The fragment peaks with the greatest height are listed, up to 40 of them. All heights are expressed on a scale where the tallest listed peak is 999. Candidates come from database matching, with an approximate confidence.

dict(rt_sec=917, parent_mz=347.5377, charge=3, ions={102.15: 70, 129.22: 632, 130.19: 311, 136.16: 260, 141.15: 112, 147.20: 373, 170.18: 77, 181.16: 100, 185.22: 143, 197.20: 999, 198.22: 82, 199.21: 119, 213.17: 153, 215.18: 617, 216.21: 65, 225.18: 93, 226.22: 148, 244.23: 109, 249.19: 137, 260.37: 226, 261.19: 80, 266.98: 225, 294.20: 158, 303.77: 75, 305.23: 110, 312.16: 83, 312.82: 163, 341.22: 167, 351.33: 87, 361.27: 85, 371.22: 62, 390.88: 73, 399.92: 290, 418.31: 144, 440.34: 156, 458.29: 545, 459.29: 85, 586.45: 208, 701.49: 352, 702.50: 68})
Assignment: ELPDKPTIK 0.99
Mods: none
Elemental formula: C47H81N11O15
Calculated monoisotopic mass: 1039.5914 Da
Share of listed intensity explained: 56%
Backbone bonds with an ion: 7 of 8
Residues the ladder does not order: E1-L2
Ions assigned: 102.15: a_1, 129.22: y_1-18, 147.20: y_1, 181.16: y_3^2, 215.18: a_2, 225.18: b_2-18, 260.37: y_2, 266.98: y_7^3, 294.20: y_5^2, 312.16: a_3, 351.33: y_6^2, 361.27: y_3, 390.88: y_7-18^2, 399.92: y_7^2, 440.34: y_4-18, 458.29: y_4, 459.29: y_4 13C, 586.45: y_5, 701.49: y_6, 702.50: y_6 13C

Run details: The sample originates from Homo sapiens. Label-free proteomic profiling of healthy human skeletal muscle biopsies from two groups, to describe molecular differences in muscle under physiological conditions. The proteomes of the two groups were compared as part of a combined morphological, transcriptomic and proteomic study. The sample: material: skeletal muscle biopsy; clinical group: healthy (no neuromuscular disorder); extract: whole tissue protein lysate, tryptic digest. The digesting enzyme was trypsin. The measurements used Orbitrap Fusion Lumos as the mass spectrometer and HCD for fragmentation. Expect fragment mass errors of up to 0.5 m/z.